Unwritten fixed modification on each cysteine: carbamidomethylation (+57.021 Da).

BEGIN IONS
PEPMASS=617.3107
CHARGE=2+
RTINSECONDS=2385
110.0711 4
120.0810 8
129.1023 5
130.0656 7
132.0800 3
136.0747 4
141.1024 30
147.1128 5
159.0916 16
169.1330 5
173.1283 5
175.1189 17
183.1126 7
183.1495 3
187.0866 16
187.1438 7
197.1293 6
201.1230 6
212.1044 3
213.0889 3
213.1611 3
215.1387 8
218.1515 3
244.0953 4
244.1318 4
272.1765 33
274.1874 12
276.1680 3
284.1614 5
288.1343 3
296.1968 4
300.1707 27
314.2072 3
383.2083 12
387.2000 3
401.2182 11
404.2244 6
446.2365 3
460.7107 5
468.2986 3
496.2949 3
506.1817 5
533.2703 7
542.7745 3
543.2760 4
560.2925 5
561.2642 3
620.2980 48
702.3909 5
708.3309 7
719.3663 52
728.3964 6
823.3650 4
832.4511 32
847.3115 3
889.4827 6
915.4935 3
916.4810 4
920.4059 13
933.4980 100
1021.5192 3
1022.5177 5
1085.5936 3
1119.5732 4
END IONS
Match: VTLPDFN(deam)GDVR (confidence 0.99)
Chemical formula: C54H84N14O19 | Theoretical neutral mass: 1232.6037 Da | Precursor error: +2.5 ppm | Cleavages seen: 8 of 10 | From protein: Lipopolysaccharide-binding protein (LBP, Q2TBI0) | Species: Bos taurus
Labelled peaks: 175.1189 y1; 920.4059 y8; 274.1874 y2; 120.0810 imm. F; 708.3309 y6; 183.1126 b2-H2O; 201.1230 b2; 460.7107 y8++; 173.1283 a2; 296.1968 b3-H2O; 823.3650 y7; 446.2365 y4; 561.2642 y5; 314.2072 b3

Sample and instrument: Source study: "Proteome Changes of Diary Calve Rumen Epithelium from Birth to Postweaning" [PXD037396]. The sample derives from Bos taurus. The sample was digested using trypsin. Instrument and fragmentation method: Q Exactive HF, HCD.